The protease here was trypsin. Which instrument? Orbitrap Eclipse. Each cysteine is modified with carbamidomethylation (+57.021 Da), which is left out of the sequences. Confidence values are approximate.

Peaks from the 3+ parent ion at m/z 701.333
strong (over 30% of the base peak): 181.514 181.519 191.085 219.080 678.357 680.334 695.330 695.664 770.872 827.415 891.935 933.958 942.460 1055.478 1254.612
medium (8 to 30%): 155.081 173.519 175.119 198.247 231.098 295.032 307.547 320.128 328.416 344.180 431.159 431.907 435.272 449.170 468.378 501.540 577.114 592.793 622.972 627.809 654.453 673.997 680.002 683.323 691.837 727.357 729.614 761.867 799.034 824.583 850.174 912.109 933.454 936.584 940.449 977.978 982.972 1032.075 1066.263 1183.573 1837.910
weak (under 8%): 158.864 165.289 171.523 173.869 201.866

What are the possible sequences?
M(ox)ATEISAQAKDFDQDFIR - 0.99

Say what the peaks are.
mz,ion
942.460,y16++
695.664,precursor-NH3+++
827.415,y14++
770.872,y13++
219.080,b2+
891.935,y15++
191.085,a2+
695.330,precursor-H2O+++
1055.478,y8+
678.357,y5+
933.958,y16-H2O++ iso1
1254.612,y10+
1183.573,y9+
940.449,y7+
933.454,y16-H2O++
680.002,precursor-CH4SO+++
977.978,y17++
727.357,y12++
627.809,y10++
435.272,y3+
155.081,b2-CH4SO+
449.170,b4+
320.128,b3+
231.098,int. TE
761.867,y13-H2O++
175.119,y1+
683.323,y11-NH3++
691.837,y11++
344.180,int. TEI
431.159,b4-H2O+

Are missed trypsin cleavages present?
1 altogether: after K10.

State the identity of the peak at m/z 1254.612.
Ion: y10+. m/z: 1254.612. Corresponds to the last 10 residues (AKDFDQDFIR), charge 1+.

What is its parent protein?
Dynein-1-alpha heavy chain, flagellar inner arm I1 complex (DHC1, Q9SMH3), residues 1155 to 1172; number of other genes with the same peptide: 1.

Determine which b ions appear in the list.
b2, b3 and b4.